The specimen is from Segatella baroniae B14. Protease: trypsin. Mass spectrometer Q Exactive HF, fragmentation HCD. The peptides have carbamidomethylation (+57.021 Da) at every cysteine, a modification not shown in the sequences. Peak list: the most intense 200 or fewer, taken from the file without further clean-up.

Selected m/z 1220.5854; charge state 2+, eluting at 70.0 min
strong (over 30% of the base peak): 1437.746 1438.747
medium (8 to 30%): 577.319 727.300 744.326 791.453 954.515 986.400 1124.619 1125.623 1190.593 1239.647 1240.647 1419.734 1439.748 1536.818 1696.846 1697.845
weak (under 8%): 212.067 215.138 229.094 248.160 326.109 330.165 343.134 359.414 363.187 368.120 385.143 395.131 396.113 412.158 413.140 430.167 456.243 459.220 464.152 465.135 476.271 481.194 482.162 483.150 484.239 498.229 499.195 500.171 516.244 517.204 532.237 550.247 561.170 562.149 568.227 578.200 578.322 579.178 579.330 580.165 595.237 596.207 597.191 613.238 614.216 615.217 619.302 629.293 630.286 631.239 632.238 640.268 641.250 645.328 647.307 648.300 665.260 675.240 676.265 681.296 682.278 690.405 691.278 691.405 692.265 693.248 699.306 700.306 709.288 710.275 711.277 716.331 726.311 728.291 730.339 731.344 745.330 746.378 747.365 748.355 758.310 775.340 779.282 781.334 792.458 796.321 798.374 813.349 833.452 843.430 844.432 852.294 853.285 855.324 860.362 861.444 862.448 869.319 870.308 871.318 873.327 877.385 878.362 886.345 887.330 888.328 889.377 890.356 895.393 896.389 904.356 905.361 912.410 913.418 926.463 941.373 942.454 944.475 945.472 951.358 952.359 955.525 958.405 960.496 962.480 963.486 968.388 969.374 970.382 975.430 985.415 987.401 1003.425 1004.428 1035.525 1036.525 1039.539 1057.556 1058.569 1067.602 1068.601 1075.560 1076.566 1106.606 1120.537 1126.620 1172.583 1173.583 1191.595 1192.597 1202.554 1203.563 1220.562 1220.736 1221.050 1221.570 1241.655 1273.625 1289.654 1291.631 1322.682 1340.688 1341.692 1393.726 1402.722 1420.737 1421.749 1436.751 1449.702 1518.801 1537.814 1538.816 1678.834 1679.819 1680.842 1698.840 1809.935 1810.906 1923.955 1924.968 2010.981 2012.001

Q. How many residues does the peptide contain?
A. Residues: 23.

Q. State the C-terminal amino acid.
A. Lysine, i.e. K.

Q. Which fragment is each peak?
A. y_2+ 248.160 | y_3+ 363.187 | y_4+ 476.271 | y_5+ 577.319 | y_6+ 690.405 | y_7+ 791.453 | y_8+ 954.515 | y_9+ 1067.602 | y_10+ 1124.619 | y_11+ 1239.647 | y_12+ 1340.688 | y_13+ 1437.746 | y_14+ 1536.818 | y_15+ 1696.846 | y_16+ 1809.935 | y_17+ 1923.955 | y_17++ 962.480 | y_18+ 2010.981 | b_2+ 229.094 | b_4+ 343.134 | b_5+ 430.167 | b_6+ 517.204 | b_7+ 631.239 | b_8+ 744.326 | b_9+ 904.356 | b_10+ 1003.425 | y_10-H2O+ 1106.606 | y_12-H2O+ 1322.682 | y_13-H2O+ 1419.734 | y_14-H2O+ 1518.801 | y_15-H2O+ 1678.834 | y_15-NH3+ 1679.819 | b_2-NH3+ 212.067 | b_4-NH3+ 326.109 | b_5-H2O+ 412.158 | b_5-NH3+ 413.140 | b_6-H2O+ 499.195 | b_6-NH3+ 500.171 | b_7-H2O+ 613.238 | b_7-NH3+ 614.216 | b_8-H2O+ 726.311 | b_8-NH3+ 727.300 | b_9-H2O+ 886.345 | b_9-NH3+ 887.330 | b_10-H2O+ 985.415 | b_10-NH3+ 986.400 | a_8+ 716.331 | a_10+ 975.430 | internal TI 215.138 | internal TID 330.165 | internal PTN(deam)GI 484.239 | internal PTN(deam)GIY 647.307 | y_5+ isotope 578.322 | y_5+ 2nd isotope 579.330 | b_7-NH3+ isotope 615.217 | b_7+ isotope 632.238 | y_6+ isotope 691.405 | b_8+ isotope 745.330 | y_7+ isotope 792.458 | b_9-NH3+ isotope 888.328 | b_9+ isotope 905.361 | y_8+ isotope 955.525 | b_10-NH3+ isotope 987.401 | b_10+ isotope 1004.428 | y_9+ isotope 1068.601 | y_10+ isotope 1125.623 | y_10+ 2nd isotope 1126.620 | y_11+ isotope 1240.647 | y_11+ 2nd isotope 1241.655 | y_12+ isotope 1341.692 | y_13-H2O+ isotope 1420.737 | y_13-H2O+ 2nd isotope 1421.749 | y_13+ isotope 1438.747 | y_13+ 2nd isotope 1439.748 | y_14+ isotope 1537.814 | y_14+ 2nd isotope 1538.816 | y_15+ isotope 1697.845 | y_15+ 2nd isotope 1698.840 | y_17+ isotope 1924.968 | y_18+ isotope 2012.001

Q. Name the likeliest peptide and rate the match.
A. NNGGSSNICVPTN(deam)GIYTITIDTK - 99%

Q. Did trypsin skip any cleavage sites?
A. No, none.